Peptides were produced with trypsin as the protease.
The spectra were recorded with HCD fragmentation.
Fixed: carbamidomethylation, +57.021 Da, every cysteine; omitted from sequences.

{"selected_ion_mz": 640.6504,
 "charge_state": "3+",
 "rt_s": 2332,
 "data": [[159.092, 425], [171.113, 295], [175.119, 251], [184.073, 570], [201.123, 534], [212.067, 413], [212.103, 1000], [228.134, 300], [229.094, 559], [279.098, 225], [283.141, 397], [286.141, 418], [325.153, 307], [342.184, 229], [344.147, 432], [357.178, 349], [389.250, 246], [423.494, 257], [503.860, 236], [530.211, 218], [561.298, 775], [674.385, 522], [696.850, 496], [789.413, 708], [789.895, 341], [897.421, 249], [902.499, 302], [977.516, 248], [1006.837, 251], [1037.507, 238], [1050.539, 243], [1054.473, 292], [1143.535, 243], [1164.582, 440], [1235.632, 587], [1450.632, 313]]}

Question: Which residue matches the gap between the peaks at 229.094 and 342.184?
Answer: The residue matching the gap of 113.090 is leucine or isoleucine (L/I), residue mass 113.084.

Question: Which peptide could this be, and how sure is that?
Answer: NNLDDIADFLDIGDNKK, 99%

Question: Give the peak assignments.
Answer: 389.250: y_3 +NKK; 561.298: y_5 +GD; 674.385: y_6 +I; 789.413: y_7 +D; 902.499: y_8 +L; 1164.582: y_10 +DF; 1235.632: y_11 +A; 789.895: y_14^2+ +DDI; 229.094: b_2 +NN; 342.184: b_3 +L; 212.067: b_2-17; 325.153: b_3-17; 286.141: internal DIG; 344.147: internal LDD

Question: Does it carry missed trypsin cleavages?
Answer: Yes: after K16 (1 in all).

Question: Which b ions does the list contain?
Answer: b2 and b3.

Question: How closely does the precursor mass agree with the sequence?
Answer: The calculated m/z is 640.6497, so the error is +1.1 ppm.

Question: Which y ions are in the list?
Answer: y3, y5, y6, y7, y8, y10, y11 and y14.